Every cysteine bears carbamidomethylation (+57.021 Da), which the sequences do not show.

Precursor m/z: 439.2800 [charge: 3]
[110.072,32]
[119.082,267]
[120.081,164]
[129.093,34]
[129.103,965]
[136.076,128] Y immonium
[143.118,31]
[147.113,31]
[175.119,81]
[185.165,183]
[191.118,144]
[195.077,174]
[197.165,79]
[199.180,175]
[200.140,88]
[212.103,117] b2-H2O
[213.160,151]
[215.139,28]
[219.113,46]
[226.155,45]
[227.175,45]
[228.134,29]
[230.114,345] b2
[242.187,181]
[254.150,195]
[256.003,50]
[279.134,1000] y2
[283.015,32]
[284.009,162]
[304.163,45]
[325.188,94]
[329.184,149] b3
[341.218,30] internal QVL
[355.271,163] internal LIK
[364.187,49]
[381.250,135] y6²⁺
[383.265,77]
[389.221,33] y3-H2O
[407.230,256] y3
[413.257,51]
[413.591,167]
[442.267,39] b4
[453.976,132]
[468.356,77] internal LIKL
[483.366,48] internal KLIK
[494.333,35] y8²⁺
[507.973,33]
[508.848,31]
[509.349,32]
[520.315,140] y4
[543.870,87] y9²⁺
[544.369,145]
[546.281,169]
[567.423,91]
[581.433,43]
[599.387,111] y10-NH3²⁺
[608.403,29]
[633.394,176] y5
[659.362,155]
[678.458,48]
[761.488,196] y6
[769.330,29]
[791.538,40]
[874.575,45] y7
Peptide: TQVLIKLIKPY
Estimated probability: 90%
Runners-up: none in contention
Molecular formula: C64H110N14O15; Share of listed intensity explained: 40%; Protein match: COP9 signalosome complex subunit 2 (COPS2, P61201); Protein positions: 356-366; Observed mass: 1314.818 Da; Residues whose order the peaks leave open: T1-Q2, P10-Y11

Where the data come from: Biological source: Homo sapiens. MS/MS fragmentation: HCD.